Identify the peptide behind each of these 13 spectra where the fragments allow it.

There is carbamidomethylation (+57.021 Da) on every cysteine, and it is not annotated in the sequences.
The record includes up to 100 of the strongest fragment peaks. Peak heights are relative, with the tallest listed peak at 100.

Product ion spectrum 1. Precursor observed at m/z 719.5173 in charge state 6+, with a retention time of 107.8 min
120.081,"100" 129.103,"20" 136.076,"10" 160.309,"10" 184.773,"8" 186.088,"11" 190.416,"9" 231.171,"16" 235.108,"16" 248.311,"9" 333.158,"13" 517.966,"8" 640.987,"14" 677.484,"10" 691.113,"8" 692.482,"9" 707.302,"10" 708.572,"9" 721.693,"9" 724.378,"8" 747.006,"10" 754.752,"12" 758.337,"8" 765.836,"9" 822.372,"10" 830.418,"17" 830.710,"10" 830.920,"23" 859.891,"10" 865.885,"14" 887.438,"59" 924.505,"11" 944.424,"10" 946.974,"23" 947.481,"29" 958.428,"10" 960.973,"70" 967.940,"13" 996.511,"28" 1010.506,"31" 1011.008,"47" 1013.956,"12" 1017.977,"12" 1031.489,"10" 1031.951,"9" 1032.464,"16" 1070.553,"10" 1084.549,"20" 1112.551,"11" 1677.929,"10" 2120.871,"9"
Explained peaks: 231.171: y2; 1031.489: b10; 724.378: b13^2+; 830.418: b15^2+; 887.438: b16^2+; 960.973: b17^2+; 640.987: b17^3+; 1010.506: b18^2+; 1112.551: b20^2+; 186.088: int(GAG); 333.158: int(FGQ); 120.081: imm. F; 136.076: imm. Y; 830.920: b15^2+ 13C; 1011.008: b18^2+ 13C
Match: DSVRSGPFGQIFRPDNFVFGQSGAGNNWAKGHYTEGAELV (60%); or something else (40%)

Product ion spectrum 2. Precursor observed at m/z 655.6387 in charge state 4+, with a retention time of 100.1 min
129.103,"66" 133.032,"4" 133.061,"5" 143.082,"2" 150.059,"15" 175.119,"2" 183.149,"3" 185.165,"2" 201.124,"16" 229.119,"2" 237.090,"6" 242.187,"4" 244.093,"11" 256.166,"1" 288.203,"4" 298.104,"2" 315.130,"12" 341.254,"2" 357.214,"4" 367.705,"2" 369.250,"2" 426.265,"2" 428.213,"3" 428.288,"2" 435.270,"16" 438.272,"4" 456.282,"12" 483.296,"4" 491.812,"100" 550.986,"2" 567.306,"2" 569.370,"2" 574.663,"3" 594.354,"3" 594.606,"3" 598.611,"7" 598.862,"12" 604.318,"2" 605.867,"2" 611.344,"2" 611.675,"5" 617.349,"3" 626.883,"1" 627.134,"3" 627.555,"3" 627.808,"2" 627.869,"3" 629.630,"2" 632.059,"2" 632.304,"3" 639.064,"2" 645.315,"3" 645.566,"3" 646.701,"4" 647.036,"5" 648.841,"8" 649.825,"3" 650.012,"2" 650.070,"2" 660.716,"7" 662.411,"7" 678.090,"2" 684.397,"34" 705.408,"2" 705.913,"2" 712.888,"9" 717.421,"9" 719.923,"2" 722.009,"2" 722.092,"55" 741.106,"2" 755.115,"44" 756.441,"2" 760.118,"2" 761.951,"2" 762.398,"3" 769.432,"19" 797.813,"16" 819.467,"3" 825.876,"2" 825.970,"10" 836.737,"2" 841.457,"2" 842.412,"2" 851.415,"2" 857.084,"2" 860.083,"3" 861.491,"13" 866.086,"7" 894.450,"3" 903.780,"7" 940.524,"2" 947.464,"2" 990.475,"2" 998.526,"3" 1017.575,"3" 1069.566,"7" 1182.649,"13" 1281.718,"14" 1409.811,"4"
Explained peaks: 288.203: y2; 491.812: y9^2+; 605.867: y11^2+; 662.411: y12^2+; 719.923: y13^2+; 660.716: y18^3+; 684.397: y19^3+; 722.092: y20^3+; 755.115: y21^3+; 797.813: y22^3+; 598.611: y22^4+; 626.883: y23^4+; 229.119: b2; 357.214: b3; 456.282: b4; 569.370: b5; 1409.811: b13; 705.408: b13^2+; 761.951: b14^2+; 819.467: b15^2+; 483.296: y9-NH3^2+; 1017.575: y19-NH3^2+; 438.272: b4-H2O; 201.124: a2; 428.288: a4; 143.082: int(AA); 242.187: int(IK); 256.166: int(IAA); 341.254: int(IKV); 598.862: y22^4+ 13C; 627.134: y23^4+ 13C; 705.913: b13^2+ 13C
Match: DIKVIAATNRVDILDPALLRSGRL (90%)

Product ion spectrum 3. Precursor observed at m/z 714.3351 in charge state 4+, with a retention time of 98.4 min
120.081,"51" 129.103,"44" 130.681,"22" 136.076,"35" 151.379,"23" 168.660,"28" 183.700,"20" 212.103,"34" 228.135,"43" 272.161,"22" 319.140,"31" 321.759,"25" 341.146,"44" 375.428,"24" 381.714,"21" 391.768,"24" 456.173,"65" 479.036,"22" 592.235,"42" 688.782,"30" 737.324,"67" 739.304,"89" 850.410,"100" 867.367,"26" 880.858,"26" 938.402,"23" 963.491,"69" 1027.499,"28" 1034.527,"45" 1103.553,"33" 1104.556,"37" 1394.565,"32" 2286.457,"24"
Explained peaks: 319.140: y2; 592.235: y5; 739.304: y6; 867.367: y7; 938.402: y8; 737.324: b6; 850.410: b7; 963.491: b8; 1034.527: b9; 688.782: y12-NH3^2+; 1103.553: b10-H2O; 212.103: int(PN); 228.135: int(VQ); 272.161: int(IAS); 341.146: int(PNE); 456.173: int(PNED); 120.081: imm. F; 136.076: imm. Y; 1104.556: b10-H2O 13C
Match: DEQNHLLIASVQLPNEDAQFDASHY (90%)

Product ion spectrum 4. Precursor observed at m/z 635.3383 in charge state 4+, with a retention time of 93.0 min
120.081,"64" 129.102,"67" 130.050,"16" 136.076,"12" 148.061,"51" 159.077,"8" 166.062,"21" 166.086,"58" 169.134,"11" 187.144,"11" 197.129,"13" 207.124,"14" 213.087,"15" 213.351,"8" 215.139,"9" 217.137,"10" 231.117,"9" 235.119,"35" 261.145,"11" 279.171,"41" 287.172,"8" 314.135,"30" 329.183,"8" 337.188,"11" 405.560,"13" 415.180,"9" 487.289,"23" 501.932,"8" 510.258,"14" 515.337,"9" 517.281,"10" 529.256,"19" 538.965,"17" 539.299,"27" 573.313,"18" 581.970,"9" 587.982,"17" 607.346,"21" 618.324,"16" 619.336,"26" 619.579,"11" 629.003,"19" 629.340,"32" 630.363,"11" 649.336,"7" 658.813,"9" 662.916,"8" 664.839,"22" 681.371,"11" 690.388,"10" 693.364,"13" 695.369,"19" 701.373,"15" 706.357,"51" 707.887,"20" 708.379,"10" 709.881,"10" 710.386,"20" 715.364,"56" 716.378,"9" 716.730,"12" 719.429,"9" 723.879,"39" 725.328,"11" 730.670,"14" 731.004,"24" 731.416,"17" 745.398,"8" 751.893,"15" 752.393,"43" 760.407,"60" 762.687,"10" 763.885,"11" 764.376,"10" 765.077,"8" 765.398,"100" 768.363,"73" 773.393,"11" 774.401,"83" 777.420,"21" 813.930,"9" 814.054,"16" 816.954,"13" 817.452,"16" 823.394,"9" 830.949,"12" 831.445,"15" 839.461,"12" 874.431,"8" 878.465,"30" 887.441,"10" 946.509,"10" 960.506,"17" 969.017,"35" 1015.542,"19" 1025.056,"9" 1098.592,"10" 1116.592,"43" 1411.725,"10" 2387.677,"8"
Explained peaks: 148.061: y1; 261.145: y2; 690.388: y6; 777.420: y7; 878.465: y8; 573.313: b9^2+; 695.369: b11^2+; 723.879: b12^2+; 774.401: b13^2+; 830.949: b14^2+; 587.982: b15^3+; 960.506: b17^2+; 130.050: y1-H2O; 337.188: y6-NH3^2+; 715.364: b12-NH3^2+; 765.398: b13-H2O^2+; 1015.542: b18-H2O^2+; 287.172: int(SAK); 120.081: imm. F; 831.445: b14^2+ 13C
Match: DERLRKEFAPFGTITSAKVMLE (99%)

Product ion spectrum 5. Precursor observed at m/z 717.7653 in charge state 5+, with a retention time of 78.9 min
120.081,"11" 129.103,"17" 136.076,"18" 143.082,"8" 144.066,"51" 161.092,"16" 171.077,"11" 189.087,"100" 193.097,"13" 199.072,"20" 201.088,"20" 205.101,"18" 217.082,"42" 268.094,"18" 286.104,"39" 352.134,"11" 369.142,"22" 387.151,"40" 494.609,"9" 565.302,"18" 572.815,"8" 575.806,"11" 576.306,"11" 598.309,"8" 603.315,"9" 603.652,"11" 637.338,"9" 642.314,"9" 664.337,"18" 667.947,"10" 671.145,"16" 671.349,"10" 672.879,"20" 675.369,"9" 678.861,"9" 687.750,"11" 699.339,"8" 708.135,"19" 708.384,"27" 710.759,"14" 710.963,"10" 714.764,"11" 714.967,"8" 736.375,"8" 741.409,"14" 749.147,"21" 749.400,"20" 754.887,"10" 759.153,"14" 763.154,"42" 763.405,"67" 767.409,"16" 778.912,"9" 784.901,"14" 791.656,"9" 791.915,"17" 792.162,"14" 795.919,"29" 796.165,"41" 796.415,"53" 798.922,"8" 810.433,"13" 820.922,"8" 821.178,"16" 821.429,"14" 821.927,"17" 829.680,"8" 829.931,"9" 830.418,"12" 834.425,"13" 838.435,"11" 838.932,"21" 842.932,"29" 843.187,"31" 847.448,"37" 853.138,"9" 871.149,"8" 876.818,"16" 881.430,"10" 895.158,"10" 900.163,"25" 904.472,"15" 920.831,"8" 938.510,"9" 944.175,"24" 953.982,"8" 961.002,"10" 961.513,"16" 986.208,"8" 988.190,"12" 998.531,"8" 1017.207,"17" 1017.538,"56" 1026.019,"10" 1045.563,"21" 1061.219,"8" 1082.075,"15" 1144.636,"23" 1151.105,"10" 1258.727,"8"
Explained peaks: 1045.563: y9; 1144.636: y10; 572.815: y10^2+; 672.879: y12^2+; 741.409: y13^2+; 494.609: y13^3+; 798.922: y14^2+; 847.448: y15^2+; 565.302: y15^3+; 904.472: y16^2+; 603.315: y16^3+; 961.002: y17^2+; 1082.075: y19^2+; 767.409: y20^3+; 900.163: y24^3+; 1017.207: y27^3+; 217.082: b2; 201.088: y2-H2O; 838.435: y15-H2O^2+; 838.932: y15-NH3^2+; 199.072: b2-H2O; 286.104: b3-H2O; 387.151: b4-H2O; 189.087: a2; 352.134: int(MGY); 136.076: imm. Y; 603.652: y16^3+ 13C; 1017.538: y27^3+ 13C
Match: DTSTMGYMAAKKHLEINPDHSIVETLRQKAEA (90%)

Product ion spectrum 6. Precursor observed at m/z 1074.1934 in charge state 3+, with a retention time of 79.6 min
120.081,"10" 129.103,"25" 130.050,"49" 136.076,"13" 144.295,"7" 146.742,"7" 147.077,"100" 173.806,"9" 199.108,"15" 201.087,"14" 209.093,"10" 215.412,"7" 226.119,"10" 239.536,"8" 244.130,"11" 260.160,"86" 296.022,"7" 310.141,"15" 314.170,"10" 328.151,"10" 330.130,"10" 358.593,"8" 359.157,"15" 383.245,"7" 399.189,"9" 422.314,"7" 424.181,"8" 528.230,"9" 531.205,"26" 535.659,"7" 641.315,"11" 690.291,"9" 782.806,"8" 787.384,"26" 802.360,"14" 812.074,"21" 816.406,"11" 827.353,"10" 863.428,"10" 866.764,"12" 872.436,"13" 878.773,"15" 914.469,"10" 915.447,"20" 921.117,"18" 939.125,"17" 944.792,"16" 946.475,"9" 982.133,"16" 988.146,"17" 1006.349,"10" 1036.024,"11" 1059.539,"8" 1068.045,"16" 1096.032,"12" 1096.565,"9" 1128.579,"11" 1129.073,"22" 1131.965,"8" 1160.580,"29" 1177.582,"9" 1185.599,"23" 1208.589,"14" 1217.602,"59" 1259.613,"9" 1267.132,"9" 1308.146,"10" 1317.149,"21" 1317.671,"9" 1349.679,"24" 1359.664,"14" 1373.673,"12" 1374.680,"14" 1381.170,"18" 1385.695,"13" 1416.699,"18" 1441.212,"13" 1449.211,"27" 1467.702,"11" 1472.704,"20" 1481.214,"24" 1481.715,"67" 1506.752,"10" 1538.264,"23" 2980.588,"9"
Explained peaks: 147.077: y1; 260.160: y2; 787.384: y7; 244.130: b2; 359.157: b3; 531.205: b5; 802.360: b8; 1374.680: b13; 816.406: b16^2+; 1068.045: b20^2+; 1160.580: b22^2+; 1217.602: b23^2+; 1381.170: b26^2+; 1416.699: b27^2+; 1481.214: b28^2+; 130.050: y1-NH3; 915.447: y17-NH3^2+; 1036.024: y19-H2O^2+; 226.119: b2-H2O; 1059.539: b20-NH3^2+; 1208.589: b23-H2O^2+; 1308.146: b25-NH3^2+; 1472.704: b28-NH3^2+; 199.108: int(PT); 201.087: int(EA); 310.141: int(PTE-H2O); 314.170: int(AEL); 328.151: int(PTE); 330.130: int(EAE); 399.189: int(PTEA); 528.230: int(PTEAE); 641.315: int(PTEAEL); 1481.715: b28^2+ 13C
Match: DKDGDGTITTKELGTVM(+15.99)RSLGQNPTEAELQ (90%)

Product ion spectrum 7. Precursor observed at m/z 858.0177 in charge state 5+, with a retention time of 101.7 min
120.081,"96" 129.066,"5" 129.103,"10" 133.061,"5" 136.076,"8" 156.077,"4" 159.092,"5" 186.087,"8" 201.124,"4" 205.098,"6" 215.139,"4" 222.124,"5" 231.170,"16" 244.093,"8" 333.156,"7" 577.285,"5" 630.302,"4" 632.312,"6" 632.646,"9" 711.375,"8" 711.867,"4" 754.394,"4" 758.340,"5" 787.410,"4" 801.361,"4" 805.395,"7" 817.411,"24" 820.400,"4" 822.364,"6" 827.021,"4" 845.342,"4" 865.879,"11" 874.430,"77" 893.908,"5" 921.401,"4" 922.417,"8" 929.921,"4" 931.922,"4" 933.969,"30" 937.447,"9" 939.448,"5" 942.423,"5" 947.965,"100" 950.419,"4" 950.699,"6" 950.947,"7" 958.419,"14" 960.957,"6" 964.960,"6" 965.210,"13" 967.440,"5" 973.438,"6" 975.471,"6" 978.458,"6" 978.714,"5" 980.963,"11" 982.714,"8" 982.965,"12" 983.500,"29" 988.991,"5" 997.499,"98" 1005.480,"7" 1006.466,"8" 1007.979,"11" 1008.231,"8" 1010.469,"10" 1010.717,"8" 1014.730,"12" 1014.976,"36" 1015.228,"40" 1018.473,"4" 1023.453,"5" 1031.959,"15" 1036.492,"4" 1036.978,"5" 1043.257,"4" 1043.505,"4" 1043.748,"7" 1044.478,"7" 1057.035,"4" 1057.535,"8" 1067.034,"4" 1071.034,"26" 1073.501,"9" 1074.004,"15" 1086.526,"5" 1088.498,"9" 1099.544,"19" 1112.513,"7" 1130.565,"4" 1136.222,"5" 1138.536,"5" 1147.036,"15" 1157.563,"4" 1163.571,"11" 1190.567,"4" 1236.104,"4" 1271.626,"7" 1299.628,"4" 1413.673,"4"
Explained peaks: 231.170: y2; 937.447: y18^2+; 980.963: y19^2+; 1073.501: y21^2+; 1147.036: y22^2+; 820.400: b8; 1005.480: b10; 711.375: b13^2+; 817.411: b15^2+; 874.430: b16^2+; 947.965: b17^2+; 632.312: b17^3+; 997.499: b18^2+; 1071.034: b19^2+; 1099.544: b20^2+; 1163.571: b21^2+; 1299.628: b25^2+; 1413.673: b27^2+; 939.448: b17-NH3^2+; 988.991: b18-NH3^2+; 129.066: int(GA); 186.087: int(GQ); 205.098: int(FG); 333.156: int(FGQ); 120.081: imm. F; 136.076: imm. Y; 159.092: imm. W; 632.646: b17^3+ 13C; 1074.004: y21^2+ 13C
Match: DAVRSGAYGQLFRPDNFVFGQSGAGNNWAKGHYTEGAELV (90%)

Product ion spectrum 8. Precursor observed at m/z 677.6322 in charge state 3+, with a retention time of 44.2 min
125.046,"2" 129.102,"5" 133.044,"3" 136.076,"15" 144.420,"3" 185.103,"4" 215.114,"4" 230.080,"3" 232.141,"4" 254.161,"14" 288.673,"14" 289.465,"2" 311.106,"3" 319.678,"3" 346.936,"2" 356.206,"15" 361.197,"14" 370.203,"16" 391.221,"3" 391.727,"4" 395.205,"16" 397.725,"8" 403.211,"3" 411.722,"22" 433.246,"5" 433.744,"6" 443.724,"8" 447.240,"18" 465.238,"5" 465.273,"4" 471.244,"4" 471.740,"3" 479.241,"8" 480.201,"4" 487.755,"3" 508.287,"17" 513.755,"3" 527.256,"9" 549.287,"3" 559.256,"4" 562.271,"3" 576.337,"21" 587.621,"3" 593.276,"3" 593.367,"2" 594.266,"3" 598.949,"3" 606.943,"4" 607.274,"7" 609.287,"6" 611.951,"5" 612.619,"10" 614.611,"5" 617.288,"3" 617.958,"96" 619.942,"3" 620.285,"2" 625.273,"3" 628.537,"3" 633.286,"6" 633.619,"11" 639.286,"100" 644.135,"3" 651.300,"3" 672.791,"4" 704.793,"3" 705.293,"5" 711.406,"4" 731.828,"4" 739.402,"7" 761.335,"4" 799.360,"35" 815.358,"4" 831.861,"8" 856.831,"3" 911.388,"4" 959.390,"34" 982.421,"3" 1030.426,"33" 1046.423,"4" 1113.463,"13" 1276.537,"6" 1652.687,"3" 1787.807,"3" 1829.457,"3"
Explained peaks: 232.141: y2; 395.205: y3; 508.287: y4; 799.360: y6; 959.390: y7; 480.201: y7^2+; 1030.426: y8; 831.861: y13^2+; 606.943: y14^3+; 639.286: y15^3+; 215.114: y2-NH3; 1113.463: y9-CH4SO; 1276.537: y10-CH4SO; 391.221: int(PRH); 576.337: int(PRHGK); 739.402: int(PRHGKY); 133.044: imm. C(cam); 136.076: imm. Y; 607.274: y14^3+ 13C
Match: DPRHGKYM(+15.99)ACCMLYRG (90%)

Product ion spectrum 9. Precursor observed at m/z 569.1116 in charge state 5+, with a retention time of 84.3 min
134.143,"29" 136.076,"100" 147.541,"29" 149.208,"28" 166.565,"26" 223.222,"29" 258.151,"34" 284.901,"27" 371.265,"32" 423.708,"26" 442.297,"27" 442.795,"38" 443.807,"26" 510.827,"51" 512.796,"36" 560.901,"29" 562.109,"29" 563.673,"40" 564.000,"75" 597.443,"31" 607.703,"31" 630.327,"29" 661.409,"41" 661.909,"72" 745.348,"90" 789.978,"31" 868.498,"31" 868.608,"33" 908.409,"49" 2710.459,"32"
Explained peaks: 442.297: y8^2+; 510.827: y9^2+; 661.409: y12^2+; 789.978: y14^2+; 630.327: b6; 745.348: b7; 908.409: b8; 136.076: imm. Y
Match: DGRTLSDYNIQKESTLHLVLRLRGG (90%)

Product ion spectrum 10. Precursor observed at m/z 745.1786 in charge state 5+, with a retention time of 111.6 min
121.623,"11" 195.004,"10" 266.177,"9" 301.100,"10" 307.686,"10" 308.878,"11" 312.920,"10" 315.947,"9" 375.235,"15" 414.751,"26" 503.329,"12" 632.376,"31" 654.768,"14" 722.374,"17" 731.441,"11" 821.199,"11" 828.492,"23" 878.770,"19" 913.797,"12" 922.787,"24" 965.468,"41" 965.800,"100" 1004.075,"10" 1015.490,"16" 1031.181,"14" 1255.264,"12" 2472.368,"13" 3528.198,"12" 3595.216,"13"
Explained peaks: 375.235: y3; 503.329: y4; 632.376: y5; 731.441: y6; 828.492: y7; 414.751: y7^2+; 1015.490: b17^2+; 878.770: b22^3+; 965.468: b24^3+; 307.686: y5-H2O^2+; 965.800: b24^3+ 13C
Match: DFYTSITRARFEELNADLFRSTMEPVEKSLR (60%); or something else (40%)

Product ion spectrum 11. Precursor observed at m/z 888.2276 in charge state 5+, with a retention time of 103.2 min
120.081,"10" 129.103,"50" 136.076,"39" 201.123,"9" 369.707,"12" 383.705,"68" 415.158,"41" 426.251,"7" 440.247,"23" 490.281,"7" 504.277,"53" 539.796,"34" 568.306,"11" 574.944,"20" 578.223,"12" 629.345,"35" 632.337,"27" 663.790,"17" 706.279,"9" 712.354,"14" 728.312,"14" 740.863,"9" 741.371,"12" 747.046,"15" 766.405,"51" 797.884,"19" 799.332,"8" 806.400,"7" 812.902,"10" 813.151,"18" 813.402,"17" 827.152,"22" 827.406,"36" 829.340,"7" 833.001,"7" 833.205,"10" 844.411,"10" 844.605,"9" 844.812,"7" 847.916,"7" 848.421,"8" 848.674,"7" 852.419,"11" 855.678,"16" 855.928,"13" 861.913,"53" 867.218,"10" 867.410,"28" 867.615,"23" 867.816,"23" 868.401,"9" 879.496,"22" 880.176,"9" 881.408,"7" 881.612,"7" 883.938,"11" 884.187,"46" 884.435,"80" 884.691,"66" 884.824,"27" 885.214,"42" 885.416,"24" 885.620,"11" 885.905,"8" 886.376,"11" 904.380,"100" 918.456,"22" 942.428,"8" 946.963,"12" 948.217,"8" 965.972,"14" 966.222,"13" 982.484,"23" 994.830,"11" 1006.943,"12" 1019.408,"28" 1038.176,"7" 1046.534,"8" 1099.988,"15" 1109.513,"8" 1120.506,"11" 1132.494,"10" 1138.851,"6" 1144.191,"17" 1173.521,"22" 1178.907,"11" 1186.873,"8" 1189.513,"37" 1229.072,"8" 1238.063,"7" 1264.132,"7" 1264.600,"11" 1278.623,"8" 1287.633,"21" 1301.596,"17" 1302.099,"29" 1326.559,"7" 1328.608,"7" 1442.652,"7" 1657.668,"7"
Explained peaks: 415.158: y4; 578.223: y5; 706.279: y7; 904.380: y9; 1019.408: y10; 1132.494: y11; 1189.513: y12; 663.790: y13^2+; 728.312: y14^2+; 1657.668: y16; 829.340: y16^2+; 942.428: y18^2+; 1006.943: y19^2+; 1099.988: y20^2+; 1173.521: y21^2+; 1301.596: y24^2+; 1120.506: y31^3+; 1144.191: y32^3+; 1186.873: y33^3+; 629.345: b5; 766.405: b6; 383.705: b6^2+; 879.496: b7; 440.247: b7^2+; 504.277: b8^2+; 539.796: b9^2+; 568.306: b10^2+; 632.337: b11^2+; 712.354: b12^2+; 740.863: b13^2+; 797.884: b14^2+; 861.913: b15^2+; 574.944: b15^3+; 918.456: b16^2+; 946.963: b17^2+; 982.484: b18^2+; 1046.534: b19^2+; 747.046: b20^3+; 994.830: b26^3+; 886.376: y9-H2O; 884.824: precursor-NH3^5+; 201.123: int(IS); 120.081: imm. F; 136.076: imm. Y; 741.371: b13^2+ 13C; 1302.099: y24^2+ 13C
Match: MREIVHLQAGQCGNQIGAKFWEIISDEHGIDPTGAYHGDS (45%); or MREIVHIQAGQCGNQIGAKFWEIISDEHGIDPTGAYHGDS (45%)
Mass alone cannot separate the I and L versions.

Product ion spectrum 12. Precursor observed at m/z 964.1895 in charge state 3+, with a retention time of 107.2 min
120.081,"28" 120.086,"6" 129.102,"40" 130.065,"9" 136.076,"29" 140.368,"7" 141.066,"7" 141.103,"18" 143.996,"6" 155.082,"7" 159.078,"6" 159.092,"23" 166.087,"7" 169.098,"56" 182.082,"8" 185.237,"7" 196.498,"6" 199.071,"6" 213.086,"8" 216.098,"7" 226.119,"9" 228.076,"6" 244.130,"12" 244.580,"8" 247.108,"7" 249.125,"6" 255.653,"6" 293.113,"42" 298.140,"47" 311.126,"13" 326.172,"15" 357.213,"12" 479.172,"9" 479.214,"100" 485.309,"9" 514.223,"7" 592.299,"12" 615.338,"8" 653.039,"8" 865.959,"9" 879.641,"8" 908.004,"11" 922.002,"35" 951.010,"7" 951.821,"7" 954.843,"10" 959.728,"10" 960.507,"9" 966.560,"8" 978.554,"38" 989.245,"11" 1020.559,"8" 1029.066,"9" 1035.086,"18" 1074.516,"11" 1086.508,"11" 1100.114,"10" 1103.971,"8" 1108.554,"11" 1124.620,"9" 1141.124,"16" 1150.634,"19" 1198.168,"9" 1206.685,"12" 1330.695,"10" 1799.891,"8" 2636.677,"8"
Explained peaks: 182.082: y1; 311.126: y2; 479.214: y4; 592.299: y5; 244.130: b2; 357.213: b3; 485.309: b4; 966.560: b9; 922.002: b17^2+; 978.554: b18^2+; 1035.086: b19^2+; 1206.685: b22^2+; 293.113: y2-H2O; 226.119: b2-H2O; 1141.124: b21-H2O^2+; 1198.168: b22-NH3^2+; 298.140: int(PAE); 136.076: imm. Y
Match: DKLKPGDLVGVNKDSYLILETLPAEY (90%)

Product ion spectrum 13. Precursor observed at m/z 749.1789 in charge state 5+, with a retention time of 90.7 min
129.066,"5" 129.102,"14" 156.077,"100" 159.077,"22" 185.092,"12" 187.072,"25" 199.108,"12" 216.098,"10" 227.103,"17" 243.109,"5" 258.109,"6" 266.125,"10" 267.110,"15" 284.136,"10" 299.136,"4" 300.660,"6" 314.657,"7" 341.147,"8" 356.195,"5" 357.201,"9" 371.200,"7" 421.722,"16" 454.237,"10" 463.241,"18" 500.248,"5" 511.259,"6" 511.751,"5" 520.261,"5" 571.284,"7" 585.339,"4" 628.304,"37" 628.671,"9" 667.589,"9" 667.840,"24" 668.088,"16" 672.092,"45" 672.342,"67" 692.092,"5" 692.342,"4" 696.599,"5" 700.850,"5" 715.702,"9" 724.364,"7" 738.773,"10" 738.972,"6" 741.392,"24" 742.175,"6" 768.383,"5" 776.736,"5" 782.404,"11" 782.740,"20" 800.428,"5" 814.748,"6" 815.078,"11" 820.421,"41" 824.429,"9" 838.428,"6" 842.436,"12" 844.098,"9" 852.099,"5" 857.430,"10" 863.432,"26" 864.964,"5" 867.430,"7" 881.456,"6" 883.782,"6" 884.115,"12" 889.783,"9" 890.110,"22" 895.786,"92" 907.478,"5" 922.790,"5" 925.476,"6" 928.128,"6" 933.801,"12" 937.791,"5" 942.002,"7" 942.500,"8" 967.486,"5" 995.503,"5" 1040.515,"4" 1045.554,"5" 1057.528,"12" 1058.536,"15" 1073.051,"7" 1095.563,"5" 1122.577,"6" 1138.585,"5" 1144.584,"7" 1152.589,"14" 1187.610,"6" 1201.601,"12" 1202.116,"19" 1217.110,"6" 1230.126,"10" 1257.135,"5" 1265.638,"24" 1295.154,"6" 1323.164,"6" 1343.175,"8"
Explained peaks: 156.077: y1; 284.136: y2; 571.284: y5; 942.002: y16^2+; 1073.051: y18^2+; 715.702: y18^3+; 1122.577: y19^2+; 782.404: y20^3+; 1230.126: y21^2+; 820.421: y21^3+; 863.432: y22^3+; 1343.175: y23^2+; 895.786: y23^3+; 933.801: y24^3+; 967.486: y25^3+; 187.072: b2; 258.109: b3; 500.248: b5; 628.304: b6; 314.657: b6^2+; 741.392: b7; 371.200: b7^2+; 842.436: b8; 421.722: b8^2+; 1057.528: b10; 776.736: b21^3+; 266.125: y2-H2O; 267.110: y2-NH3; 185.092: b4-NH3^2+; 724.364: b7-NH3; 824.429: b8-H2O; 925.476: b9-H2O; 463.241: b9-H2O^2+; 520.261: b10-H2O^2+; 159.077: a2; 199.108: int(PE-CO); 216.098: int(TN); 227.103: int(PE); 243.109: int(NQ); 341.147: int(NPE); 356.195: int(NQL); 782.740: y20^3+ 13C; 942.500: y16^2+ 13C; 1058.536: b10 13C
Match: DAAKNQLTTNPENTVFDAKRLIGREWSDSTVQH (99%)

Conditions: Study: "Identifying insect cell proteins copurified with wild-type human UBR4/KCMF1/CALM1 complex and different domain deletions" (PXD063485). Species sampled: Trichoplusia ni. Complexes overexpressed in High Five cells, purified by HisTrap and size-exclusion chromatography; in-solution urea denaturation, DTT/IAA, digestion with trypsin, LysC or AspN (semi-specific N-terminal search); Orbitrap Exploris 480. enzyme=Asp-N. Mass spectrometer: Orbitrap Exploris 480. Fragmentation method: HCD.